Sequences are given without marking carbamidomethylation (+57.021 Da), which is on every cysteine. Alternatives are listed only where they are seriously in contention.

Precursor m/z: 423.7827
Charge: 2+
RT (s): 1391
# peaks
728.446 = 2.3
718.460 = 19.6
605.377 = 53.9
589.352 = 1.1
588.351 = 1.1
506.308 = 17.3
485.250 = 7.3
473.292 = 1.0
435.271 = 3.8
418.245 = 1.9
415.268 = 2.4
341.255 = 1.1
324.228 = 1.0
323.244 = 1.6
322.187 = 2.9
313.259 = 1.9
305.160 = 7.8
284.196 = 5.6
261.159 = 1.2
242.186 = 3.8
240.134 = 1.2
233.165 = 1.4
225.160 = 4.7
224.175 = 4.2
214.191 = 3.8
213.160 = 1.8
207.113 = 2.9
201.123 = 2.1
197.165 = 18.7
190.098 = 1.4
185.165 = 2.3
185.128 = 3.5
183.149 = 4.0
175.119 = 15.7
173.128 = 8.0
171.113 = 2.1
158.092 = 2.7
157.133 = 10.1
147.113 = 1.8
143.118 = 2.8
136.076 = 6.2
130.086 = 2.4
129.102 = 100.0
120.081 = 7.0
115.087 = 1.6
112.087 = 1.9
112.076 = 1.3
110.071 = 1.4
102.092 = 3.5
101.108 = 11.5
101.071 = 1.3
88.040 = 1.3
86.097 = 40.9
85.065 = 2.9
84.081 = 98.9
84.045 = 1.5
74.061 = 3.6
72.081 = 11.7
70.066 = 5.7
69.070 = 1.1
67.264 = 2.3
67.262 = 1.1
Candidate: KIVAIFR
Probability correct: 0.99
Modified residues: none; Formula: C41H71N11O8; Mass error: +2.5 ppm; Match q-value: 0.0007; Protein match: Biotin and thiamin synthesis associated (Cthe_0654, A3DD60); Location: 290-296; Observed mass: 845.551 Da; Order not shown by the fragments: none
Annotation:
84.081 → immonium K-NH3
605.377 → y5
86.097 → immonium L/I
718.460 → y6
506.308 → y4
175.119 → y1
72.081 → immonium V
101.108 → a1
157.133 → internal-AI-CO
305.160 → y2-NH3
120.081 → immonium F
284.196 → internal-IVA
225.160 → b2-NH3
224.175 → b2-H2O
242.186 → b2
214.191 → a2
435.271 → y3
185.128 → internal-AI
322.187 → y2
143.118 → internal-VA-CO
158.092 → y1-NH3
415.268 → parent-NH3^2
185.165 → internal-IV-CO
171.113 → internal-VA
313.259 → a3
418.245 → y3-NH3
112.087 → immonium R-NH3
213.160 → internal-IV
323.244 → b3-H2O
233.165 → internal-IF-CO
261.159 → internal-IF
341.255 → b3
588.351 → y5-NH3
324.228 → b3-NH3

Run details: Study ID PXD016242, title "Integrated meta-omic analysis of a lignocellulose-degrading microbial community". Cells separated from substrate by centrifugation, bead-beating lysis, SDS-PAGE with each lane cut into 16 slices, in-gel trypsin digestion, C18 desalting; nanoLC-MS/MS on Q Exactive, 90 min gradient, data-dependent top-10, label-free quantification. Digest: trypsin. Instrument used: Q Exactive. Fragmentation used: HCD.